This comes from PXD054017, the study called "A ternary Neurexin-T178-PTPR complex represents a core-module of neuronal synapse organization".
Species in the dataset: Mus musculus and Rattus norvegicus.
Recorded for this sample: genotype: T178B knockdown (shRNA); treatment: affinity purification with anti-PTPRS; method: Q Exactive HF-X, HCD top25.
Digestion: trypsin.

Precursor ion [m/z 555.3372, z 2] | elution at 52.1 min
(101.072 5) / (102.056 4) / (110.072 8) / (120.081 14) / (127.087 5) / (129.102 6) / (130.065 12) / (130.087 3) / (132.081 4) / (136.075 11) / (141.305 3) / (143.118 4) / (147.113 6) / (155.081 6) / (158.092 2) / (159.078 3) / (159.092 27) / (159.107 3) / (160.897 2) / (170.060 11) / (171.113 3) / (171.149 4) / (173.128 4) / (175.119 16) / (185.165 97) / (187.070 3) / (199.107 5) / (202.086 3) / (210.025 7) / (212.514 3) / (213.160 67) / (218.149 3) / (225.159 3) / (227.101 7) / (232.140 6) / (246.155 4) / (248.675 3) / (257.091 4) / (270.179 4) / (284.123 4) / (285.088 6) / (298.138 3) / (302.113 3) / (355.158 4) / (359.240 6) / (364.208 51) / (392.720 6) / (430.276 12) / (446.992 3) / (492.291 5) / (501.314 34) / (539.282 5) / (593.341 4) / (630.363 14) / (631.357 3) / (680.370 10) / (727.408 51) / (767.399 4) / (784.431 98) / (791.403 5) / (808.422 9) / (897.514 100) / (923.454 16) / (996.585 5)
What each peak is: [(175.12, "y1"), (246.16, "y2"), (359.24, "y3"), (430.28, "y4"), (501.31, "y5"), (630.36, "y6"), (727.41, "y7"), (364.21, "y7^2+"), (784.43, "y8"), (392.72, "y8^2+"), (897.51, "y9"), (996.59, "y10"), (213.16, "b2"), (158.09, "y1-17"), (767.40, "y8-17"), (185.17, "a2"), (127.09, "internal GP-28"), (143.12, "internal LG-28"), (155.08, "internal GP"), (171.11, "internal LG"), (199.11, "internal PE-28"), (227.10, "internal PE"), (270.18, "internal VLG"), (284.12, "internal GPE"), (298.14, "internal PEA"), (355.16, "internal GPEA"), (102.06, "Imm-E")]
Candidates:
1. LVLGPEAALAR [99%]
Modified residues: none; Chemical formula: C50H88N14O14; Calculated mass: 1108.6604 Da; Error: -0.5 ppm; Matched intensity: 73%; Cleavages seen: 10 of 10; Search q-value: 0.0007